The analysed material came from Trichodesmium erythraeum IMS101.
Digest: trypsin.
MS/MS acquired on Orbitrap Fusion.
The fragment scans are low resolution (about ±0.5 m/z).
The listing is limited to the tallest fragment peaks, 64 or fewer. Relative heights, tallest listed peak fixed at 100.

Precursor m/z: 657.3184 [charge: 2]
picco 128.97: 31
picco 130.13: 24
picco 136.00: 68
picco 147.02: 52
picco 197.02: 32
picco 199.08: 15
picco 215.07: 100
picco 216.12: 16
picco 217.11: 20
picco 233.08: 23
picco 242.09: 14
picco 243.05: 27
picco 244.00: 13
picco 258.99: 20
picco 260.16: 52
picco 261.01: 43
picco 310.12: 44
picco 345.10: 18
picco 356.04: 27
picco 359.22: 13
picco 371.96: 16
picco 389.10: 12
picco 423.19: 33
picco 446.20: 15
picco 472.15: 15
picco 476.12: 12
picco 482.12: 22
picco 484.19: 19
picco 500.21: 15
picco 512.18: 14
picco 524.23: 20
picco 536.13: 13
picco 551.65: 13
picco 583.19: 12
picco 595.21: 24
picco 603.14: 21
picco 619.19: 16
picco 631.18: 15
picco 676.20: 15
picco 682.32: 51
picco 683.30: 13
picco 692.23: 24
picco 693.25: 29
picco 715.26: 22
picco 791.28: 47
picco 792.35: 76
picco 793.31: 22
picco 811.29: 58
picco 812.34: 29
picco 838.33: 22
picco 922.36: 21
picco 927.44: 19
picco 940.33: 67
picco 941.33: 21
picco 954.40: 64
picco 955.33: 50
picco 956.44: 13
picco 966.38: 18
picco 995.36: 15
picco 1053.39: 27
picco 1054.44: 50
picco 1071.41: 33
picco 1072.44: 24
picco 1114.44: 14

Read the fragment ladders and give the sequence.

The precursor ion at m/z 657.3184 carries charge 2+, so its neutral mass is 1312.622 Da.

The y ladder begins at 19.018 (water plus a proton) and is read from the C-terminus:
y1 147.02: +128.00 = K/Q
y2 310.12: +163.10 = Y
y3 423.19: +113.07 = L/I
y4 524.23: +101.04 = T
y5 595.21: +70.98 = A
y6 682.32: +87.11 = S
y7 811.29: +128.97 = E
y8 940.33: +129.04 = E
y9 1071.41: +131.08 = M
Remaining mass between the last y ion and MH+: 242.22 = possibly E + L/I, or K/Q + N

The steps fix [242.22]MEESATLY(K/Q), where a mass stands for residues that they leave open. L is written for L/I.

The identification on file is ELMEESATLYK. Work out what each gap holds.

The gap of 242.22 is EL, calculated 242.127.
Peptide mass: 1312.622 Da (calculated).

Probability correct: 99%
Annotated peaks: y1-H2O+ 128.97 | immonium Y 136.00 | y1+ 147.02 | a2+ 215.07 | b2+ 243.05 | y2+ 310.12 | b3-H2O+ 356.04 | y3+ 423.19 | y4+ 524.23 | y5+ 595.21 | y6+ 682.32 | y6+ isotope 683.30 | y7+ 811.29 | y7+ isotope 812.34 | y8-H2O+ 922.36 | y8+ 940.33 | y8+ isotope 941.33 | y9-H2O+ 1053.39 | y9-NH3+ 1054.44 | y9+ 1071.41 | y9+ isotope 1072.44